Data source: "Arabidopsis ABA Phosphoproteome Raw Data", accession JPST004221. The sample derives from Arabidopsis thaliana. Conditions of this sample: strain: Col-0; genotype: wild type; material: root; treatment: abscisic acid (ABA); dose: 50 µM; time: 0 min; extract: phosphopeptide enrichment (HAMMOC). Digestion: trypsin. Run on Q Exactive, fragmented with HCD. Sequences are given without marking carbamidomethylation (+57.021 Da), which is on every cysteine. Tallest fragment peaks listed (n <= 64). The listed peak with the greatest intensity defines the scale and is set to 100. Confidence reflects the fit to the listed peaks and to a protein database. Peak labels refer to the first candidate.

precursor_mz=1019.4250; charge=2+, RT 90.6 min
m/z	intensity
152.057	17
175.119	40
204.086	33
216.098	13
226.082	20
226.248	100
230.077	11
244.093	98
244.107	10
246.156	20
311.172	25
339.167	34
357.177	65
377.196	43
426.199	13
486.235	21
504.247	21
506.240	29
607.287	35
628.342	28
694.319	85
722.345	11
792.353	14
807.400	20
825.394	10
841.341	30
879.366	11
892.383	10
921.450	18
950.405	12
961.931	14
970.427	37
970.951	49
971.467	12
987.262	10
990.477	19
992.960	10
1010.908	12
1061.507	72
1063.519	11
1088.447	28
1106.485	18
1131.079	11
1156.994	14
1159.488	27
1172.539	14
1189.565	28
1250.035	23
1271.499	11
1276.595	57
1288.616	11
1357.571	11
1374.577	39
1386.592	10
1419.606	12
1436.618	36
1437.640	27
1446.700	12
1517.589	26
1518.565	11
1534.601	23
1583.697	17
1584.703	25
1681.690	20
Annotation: 175.119: y1 +R; 246.156: y2 +A; 377.196: y3 +M; 506.240: y4 +E; 607.287: y5 +T; 694.319: y6 +S; 807.400: y7 +L; 921.450: y8 +N; 1088.447: y9 +S(ph); 1159.488: y10 +A; 1374.577: y12 +SQ; 1534.601: y13 +C; 841.341: y14 2+ +F; 244.093: b2 +EN; 357.177: b3 +I; 504.247: b4 +F; 879.366: b7 +CSQ; 950.405: b8 +A; 990.477: y9-H3PO4; 1061.507: y10-H3PO4; 1189.565: y11-H3PO4; 1276.595: y12-H3PO4; 1436.618: y13-H3PO4; 1517.589: y13-NH3; 1583.697: y14-H3PO4; 792.353: y14-H3PO4 2+; 226.082: b2-H2O; 339.167: b3-H2O; 486.235: b4-H2O; 216.098: a2; 1010.908: prec-NH3 2+; 1584.703: y14-H3PO4 13C
Proposed sequence: ENIFCSQAS(ph)NLSTEMAR
Assignment confidence: 99%
Modifications: phosphorylation on S9
Monoisotopic mass: 2036.8333 Da
Backbone bonds with an ion: 14 of 16
Observed mass: 2036.835 Da